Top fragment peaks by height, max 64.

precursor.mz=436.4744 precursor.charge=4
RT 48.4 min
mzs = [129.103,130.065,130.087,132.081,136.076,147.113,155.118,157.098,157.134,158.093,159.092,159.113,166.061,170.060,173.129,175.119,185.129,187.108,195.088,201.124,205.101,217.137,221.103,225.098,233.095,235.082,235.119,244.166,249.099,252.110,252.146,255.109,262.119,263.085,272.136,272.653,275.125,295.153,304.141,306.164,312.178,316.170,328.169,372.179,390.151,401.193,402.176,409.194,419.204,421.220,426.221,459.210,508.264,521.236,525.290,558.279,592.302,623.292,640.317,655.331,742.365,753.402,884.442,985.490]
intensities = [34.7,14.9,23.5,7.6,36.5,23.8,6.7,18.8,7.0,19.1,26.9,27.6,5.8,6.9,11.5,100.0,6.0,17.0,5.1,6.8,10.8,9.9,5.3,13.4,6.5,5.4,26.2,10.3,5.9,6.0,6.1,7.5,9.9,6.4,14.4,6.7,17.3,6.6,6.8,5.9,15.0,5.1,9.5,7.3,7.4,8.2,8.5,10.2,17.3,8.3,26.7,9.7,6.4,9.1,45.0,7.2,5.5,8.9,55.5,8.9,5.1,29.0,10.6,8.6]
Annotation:
y1 175.119
y2 312.178
y3 426.221
y4 525.290
y5 640.317
y6 753.402
y7 884.442
y8 985.490
b2 187.108
b4 421.220
b5 558.279
y1-NH3 158.093
y2-NH3 295.153
y3-NH3 409.194
y3-NH3²⁺ 205.101
y4-NH3 508.264
y5-NH3 623.292
a2 159.113
internal-SI-CO 173.129
internal-SI 201.124
internal-HS 225.098
internal-TM 233.095
internal-PH 235.119
internal-NH 252.110
internal-HH 275.125
internal-PHH 372.179
internal-SPHH 459.210
Proposed peptide: VSPHHSITMLDVNHR - 0.99
Formula: C74H119N25O22S
Theoretical neutral mass: 1741.8682 Da
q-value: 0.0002
Order not shown by the fragments: V1-S2, P3-H4, S6-I7

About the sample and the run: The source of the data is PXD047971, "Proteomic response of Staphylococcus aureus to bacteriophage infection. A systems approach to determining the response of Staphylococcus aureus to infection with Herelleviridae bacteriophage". Source species: Staphylococcus aureus. Conditions of this sample: strain: SA191REV (sequence type 239); material: cells; medium: LB. Protein digestion was performed with trypsin. Instrument = Q Exactive HF.